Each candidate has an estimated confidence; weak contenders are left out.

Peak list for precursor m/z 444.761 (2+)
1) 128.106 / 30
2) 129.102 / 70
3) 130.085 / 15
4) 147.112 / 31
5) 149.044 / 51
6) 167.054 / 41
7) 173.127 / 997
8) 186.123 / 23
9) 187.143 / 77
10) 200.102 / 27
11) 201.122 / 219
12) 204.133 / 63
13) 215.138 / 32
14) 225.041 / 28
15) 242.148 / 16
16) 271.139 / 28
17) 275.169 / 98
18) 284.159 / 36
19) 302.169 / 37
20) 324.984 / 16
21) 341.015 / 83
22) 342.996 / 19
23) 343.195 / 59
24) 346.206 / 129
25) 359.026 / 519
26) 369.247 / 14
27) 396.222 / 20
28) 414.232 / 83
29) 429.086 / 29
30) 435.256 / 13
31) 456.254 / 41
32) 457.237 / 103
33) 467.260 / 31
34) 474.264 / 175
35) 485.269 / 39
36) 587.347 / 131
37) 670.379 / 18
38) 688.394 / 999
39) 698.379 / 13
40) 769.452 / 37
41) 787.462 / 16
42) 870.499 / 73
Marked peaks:
147.11: y1+ +K
204.13: y2+ +G
275.17: y3+ +A
346.21: y4+ +A
474.26: y5+ +Q
587.35: y6+ +I
688.39: y7+ +T
787.46: y8+ +V
201.12: b2+ +TV
302.17: b3+ +T
129.10: y1-H2O+
130.09: y1-NH3+
186.12: y2-H2O+
457.24: y5-NH3+
670.38: y7-H2O+
769.45: y8-H2O+
284.16: b3-H2O+
173.13: a2+
187.14: int TI-CO
200.10: int QA
215.14: int TI
242.15: int IQ
271.14: int QAA
343.20: int TIQ
414.23: int TIQA
Assignment: TVTIQAAGK, 0.99
Mods: none
Monoisotopic mass: 887.5076 Da
Bond coverage: 8 of 8
Measured neutral mass: 887.507 Da

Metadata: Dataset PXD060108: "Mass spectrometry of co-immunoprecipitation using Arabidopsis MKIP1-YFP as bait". The sample comes from Arabidopsis thaliana. Sample conditions: strain: Col-0; extract: anti-YFP co-immunoprecipitate. Digestion of the proteins employed trypsin. Data acquired on Q Exactive. Fragments with a clear isotope pattern were recalculated as singly charged ions.